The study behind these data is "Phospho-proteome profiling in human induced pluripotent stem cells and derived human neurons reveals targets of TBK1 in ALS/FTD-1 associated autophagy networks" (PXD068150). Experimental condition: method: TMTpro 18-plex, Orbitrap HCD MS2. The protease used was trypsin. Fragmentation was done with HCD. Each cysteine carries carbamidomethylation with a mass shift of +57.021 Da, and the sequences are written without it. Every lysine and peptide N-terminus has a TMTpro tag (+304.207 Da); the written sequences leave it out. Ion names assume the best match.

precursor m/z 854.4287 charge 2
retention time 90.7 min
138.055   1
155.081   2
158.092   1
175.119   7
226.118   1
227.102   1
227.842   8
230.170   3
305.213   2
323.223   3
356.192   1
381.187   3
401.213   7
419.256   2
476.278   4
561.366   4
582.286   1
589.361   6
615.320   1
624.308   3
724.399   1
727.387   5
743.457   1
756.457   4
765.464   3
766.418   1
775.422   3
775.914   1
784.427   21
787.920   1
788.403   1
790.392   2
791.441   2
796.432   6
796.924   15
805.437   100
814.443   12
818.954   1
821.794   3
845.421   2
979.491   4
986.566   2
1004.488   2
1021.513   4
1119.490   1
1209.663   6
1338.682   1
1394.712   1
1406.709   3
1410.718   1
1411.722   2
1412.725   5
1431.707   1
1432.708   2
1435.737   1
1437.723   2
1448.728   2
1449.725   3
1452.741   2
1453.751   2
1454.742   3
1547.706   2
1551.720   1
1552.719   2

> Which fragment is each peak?
155.081 → internal PG
158.092 → y1-NH3
175.119 → y1
227.102 → internal PE
305.213 → cleaved tag
401.213 → y3
419.256 → b1
476.278 → b2
561.366 → a3
589.361 → b3
624.308 → y6-H3PO4
805.437 → parent-H3PO4²⁺
845.421 → parent-H2O²⁺
986.566 → b7
1021.513 → y10-H3PO4
1119.490 → y10
1209.663 → b10-H3PO4

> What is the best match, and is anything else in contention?
NGLPGSRPGS[Phospho]PER
Est. probability: 99%

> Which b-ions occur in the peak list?
b1, b2, b3 and b7.

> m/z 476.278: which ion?
You are looking at b2 at m/z 476.278, which corresponds to the first 2 residues (NG), charge 1+.